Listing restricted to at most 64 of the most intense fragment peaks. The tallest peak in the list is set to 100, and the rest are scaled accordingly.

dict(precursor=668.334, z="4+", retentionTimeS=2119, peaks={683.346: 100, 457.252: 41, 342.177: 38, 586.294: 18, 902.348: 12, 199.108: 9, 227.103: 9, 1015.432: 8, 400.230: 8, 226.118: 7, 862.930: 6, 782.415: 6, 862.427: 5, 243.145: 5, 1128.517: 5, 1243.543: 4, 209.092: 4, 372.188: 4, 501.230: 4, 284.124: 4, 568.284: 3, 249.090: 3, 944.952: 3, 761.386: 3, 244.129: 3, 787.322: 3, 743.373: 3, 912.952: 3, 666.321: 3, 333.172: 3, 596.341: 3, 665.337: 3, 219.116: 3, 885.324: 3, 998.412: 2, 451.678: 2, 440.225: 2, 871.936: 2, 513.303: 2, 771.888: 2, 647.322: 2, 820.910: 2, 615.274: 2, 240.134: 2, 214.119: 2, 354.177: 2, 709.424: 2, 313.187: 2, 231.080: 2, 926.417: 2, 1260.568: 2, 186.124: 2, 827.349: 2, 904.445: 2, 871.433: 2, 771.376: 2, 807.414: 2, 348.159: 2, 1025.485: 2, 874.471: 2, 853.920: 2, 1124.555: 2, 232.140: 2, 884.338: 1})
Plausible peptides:
- NKEENGN[Deamidated]DLIDKIGVTM[Oxidation]VPEGPAGR	70%
- NKEEN[Deamidated]GNDLIDKIGVTM[Oxidation]VPEGPAGR	25%
The site of the modification is ambiguous.
From protein: Extracellular solute-binding protein family 1 (Cthe_1020, A3DE73) | Residues: 304-328 | Measured neutral mass: 2669.307 Da
Marked peaks (first sequence): 232.140 [y2], 400.230 [y4], 457.252 [y5], 586.294 [y6], 683.346 [y7], 342.177 [y7²⁺], 782.415 [y8], 243.145 [b2], 372.188 [b3], 501.230 [b4], 615.274 [b5], 787.322 [b7], 902.348 [b8], 451.678 [b8²⁺], 1015.432 [b9], 1128.517 [b10], 1243.543 [b11], 771.376 [b14²⁺], 820.910 [b15²⁺], 871.433 [b16²⁺], 944.952 [b17²⁺], 440.225 [y5-NH3], 568.284 [y6-H2O], 665.337 [y7-H2O], 666.321 [y7-NH3], 333.172 [y7-H2O²⁺], 226.118 [b2-NH3], 354.177 [b3-H2O], 884.338 [b8-H2O], 885.324 [b8-NH3], 998.412 [b9-NH3], 862.427 [b16-H2O²⁺], 199.108 [int. PE-CO], 209.092 [int. PE-H2O], 227.103 [int. PE], 231.080 [int. TM[Oxidation]-H2O], 244.129 [int. DK], 249.090 [int. TM[Oxidation]], 284.124 [int. PEG], 348.159 [int. VTM[Oxidation]], 862.930 [b16-H2O²⁺ M+1], 871.936 [b16²⁺ M+1]

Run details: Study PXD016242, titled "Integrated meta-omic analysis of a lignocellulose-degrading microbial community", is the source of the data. The sample was digested using trypsin. Mass spectrometer Q Exactive, fragmentation HCD.